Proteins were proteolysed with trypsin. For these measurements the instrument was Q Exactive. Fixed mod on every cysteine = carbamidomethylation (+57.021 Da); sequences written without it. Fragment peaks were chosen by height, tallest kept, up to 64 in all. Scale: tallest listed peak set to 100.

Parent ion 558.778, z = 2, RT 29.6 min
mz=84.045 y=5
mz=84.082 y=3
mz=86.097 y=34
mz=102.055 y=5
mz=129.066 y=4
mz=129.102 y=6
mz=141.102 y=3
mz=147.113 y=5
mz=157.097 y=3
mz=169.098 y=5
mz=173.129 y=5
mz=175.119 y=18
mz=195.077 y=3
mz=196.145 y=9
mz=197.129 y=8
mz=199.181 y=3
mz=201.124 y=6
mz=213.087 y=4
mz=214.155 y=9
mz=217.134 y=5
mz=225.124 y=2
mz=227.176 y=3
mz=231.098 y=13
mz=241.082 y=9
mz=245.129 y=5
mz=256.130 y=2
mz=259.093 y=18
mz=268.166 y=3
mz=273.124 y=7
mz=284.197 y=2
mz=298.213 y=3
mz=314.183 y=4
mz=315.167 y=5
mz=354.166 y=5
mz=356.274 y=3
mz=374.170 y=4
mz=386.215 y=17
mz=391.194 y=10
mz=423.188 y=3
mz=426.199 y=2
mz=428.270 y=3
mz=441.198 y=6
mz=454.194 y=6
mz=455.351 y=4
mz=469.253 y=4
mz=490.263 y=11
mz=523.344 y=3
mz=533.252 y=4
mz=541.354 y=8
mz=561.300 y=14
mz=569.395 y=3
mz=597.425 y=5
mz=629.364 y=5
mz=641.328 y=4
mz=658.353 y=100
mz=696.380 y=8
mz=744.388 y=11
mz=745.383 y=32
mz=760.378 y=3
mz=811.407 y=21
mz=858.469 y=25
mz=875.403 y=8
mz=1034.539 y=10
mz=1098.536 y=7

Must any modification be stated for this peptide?
Negative.

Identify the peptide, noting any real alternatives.
  EELSPAVSER, probability 90%

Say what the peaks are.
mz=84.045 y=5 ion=E-H2O immonium
mz=84.082 y=3 ion=?
mz=86.097 y=34 ion=L/I immonium
mz=102.055 y=5 ion=a1
mz=129.066 y=4 ion=?
mz=129.102 y=6 ion=?
mz=141.102 y=3 ion=PA-CO internal
mz=147.113 y=5 ion=?
mz=157.097 y=3 ion=?
mz=169.098 y=5 ion=PA internal
mz=173.129 y=5 ion=LS-CO internal
mz=175.119 y=18 ion=y1
mz=195.077 y=3 ion=?
mz=196.145 y=9 ion=?
mz=197.129 y=8 ion=?
mz=199.181 y=3 ion=?
mz=201.124 y=6 ion=LS internal
mz=213.087 y=4 ion=?
mz=214.155 y=9 ion=?
mz=217.134 y=5 ion=?
mz=225.124 y=2 ion=?
mz=227.176 y=3 ion=?
mz=231.098 y=13 ion=a2
mz=241.082 y=9 ion=b2-H2O
mz=245.129 y=5 ion=?
mz=256.130 y=2 ion=SPA internal
mz=259.093 y=18 ion=b2
mz=268.166 y=3 ion=PAV internal
mz=273.124 y=7 ion=?
mz=284.197 y=2 ion=?
mz=298.213 y=3 ion=?
mz=314.183 y=4 ion=?
mz=315.167 y=5 ion=?
mz=354.166 y=5 ion=b3-H2O
mz=356.274 y=3 ion=?
mz=374.170 y=4 ion=y3-NH3
mz=386.215 y=17 ion=?
mz=391.194 y=10 ion=y3
mz=423.188 y=3 ion=?
mz=426.199 y=2 ion=?
mz=428.270 y=3 ion=?
mz=441.198 y=6 ion=b4-H2O
mz=454.194 y=6 ion=?
mz=455.351 y=4 ion=?
mz=469.253 y=4 ion=?
mz=490.263 y=11 ion=y4
mz=523.344 y=3 ion=?
mz=533.252 y=4 ion=?
mz=541.354 y=8 ion=?
mz=561.300 y=14 ion=y5
mz=569.395 y=3 ion=?
mz=597.425 y=5 ion=?
mz=629.364 y=5 ion=?
mz=641.328 y=4 ion=y6-NH3
mz=658.353 y=100 ion=y6
mz=696.380 y=8 ion=?
mz=744.388 y=11 ion=?
mz=745.383 y=32 ion=y7
mz=760.378 y=3 ion=?
mz=811.407 y=21 ion=?
mz=858.469 y=25 ion=y8
mz=875.403 y=8 ion=?
mz=1034.539 y=10 ion=?
mz=1098.536 y=7 ion=?

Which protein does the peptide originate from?
Putative threonine synthase (FUT82_09745, A0A0B7GSZ3, Treponema phagedenis), residues 65 to 74.

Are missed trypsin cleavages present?
No, none.